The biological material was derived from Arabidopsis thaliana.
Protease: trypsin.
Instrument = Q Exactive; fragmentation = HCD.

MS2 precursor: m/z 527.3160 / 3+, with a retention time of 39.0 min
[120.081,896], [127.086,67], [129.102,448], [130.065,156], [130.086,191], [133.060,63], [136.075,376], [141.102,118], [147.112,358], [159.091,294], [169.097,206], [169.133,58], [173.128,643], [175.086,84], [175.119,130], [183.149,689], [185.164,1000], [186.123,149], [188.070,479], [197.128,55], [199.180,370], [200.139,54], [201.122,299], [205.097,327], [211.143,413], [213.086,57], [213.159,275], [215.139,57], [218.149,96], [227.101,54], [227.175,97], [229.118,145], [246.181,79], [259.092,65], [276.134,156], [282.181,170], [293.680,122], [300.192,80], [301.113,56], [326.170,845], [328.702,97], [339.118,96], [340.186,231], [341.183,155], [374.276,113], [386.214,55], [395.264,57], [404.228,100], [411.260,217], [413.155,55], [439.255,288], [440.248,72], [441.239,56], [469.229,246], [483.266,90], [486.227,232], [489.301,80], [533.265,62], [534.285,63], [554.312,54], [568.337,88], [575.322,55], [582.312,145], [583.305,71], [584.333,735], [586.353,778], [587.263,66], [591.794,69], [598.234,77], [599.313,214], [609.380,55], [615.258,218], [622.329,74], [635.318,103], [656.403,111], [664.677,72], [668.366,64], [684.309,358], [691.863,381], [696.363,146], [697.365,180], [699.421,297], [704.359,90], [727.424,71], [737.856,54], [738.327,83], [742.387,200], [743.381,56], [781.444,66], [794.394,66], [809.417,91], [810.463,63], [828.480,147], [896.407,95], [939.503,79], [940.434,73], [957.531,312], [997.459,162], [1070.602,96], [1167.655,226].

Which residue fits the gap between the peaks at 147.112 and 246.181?
The spacing comes out at 99.069. That corresponds to valine (V), residue mass 99.068.

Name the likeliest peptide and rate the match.
VISIPLEELPN(+0.98)KVK (firm)

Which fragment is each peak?
129.102 → y1-18
130.086 → y1-17
147.112 → y1
185.164 → a2
213.159 → b2
246.181 → y2
282.181 → b3-18
293.680 → y5^2
300.192 → b3
326.170 → LPN(+0.98) internal
340.186 → PLE internal
341.183 → PN(+0.98)K internal
374.276 → y3
395.264 → b4-18
411.260 → ISIP internal
440.248 → PN(+0.98)KV internal
469.229 → PLEE internal
489.301 → y4
575.322 → y10-18^2
582.312 → PLEEL internal
584.333 → y10^2
586.353 → y5
810.463 → y7-18
828.480 → y7
939.503 → y8-18
957.531 → y8
1070.602 → y9
1167.655 → y10

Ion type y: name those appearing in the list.
y1, y2, y3, y4, y5, y7, y8, y9 and y10.

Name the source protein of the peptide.
Calcium sensing receptor, chloroplastic (CAS, Q9FN48), residues 262 to 275 (not unique: other genes encoding it, 2).